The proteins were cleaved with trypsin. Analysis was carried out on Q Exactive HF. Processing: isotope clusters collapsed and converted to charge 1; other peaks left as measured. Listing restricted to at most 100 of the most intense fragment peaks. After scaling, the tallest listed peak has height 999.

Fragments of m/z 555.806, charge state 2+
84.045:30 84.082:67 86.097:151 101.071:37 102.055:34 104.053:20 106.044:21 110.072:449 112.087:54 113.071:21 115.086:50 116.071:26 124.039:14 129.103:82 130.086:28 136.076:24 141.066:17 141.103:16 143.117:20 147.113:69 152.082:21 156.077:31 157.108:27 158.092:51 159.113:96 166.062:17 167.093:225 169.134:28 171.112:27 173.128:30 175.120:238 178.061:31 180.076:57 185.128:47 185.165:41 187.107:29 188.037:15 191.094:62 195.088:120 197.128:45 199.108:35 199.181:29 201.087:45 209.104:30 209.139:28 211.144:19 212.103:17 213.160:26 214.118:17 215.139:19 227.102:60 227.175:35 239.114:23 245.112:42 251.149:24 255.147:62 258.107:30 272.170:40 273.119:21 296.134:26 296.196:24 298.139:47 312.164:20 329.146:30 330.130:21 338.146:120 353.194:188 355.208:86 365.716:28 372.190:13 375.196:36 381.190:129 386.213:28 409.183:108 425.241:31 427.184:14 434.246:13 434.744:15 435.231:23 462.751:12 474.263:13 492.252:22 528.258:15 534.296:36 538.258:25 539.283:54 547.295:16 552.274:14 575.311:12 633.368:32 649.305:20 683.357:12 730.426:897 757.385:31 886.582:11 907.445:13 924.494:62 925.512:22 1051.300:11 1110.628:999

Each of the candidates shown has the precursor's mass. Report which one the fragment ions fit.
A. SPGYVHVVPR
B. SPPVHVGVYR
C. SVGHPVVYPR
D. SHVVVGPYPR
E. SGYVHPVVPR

Best fit: C

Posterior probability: 99%
Explained peaks:
110.072 → immonium H
112.087 → immonium R-NH3
136.076 → immonium Y
157.108 → y1-H2O
158.092 → y1-NH3
159.113 → a2
175.120 → y1
187.107 → b2
255.147 → y2-NH3
272.170 → y2
296.196 → PVV internal
353.194 → a4
365.716 → y6^2
381.190 → b4
434.246 → y7^2
434.744 → y7^2 isotope
435.231 → y3
462.751 → y8^2
534.296 → y4
547.295 → p-NH3^2
633.368 → y5
730.426 → y6
924.494 → y8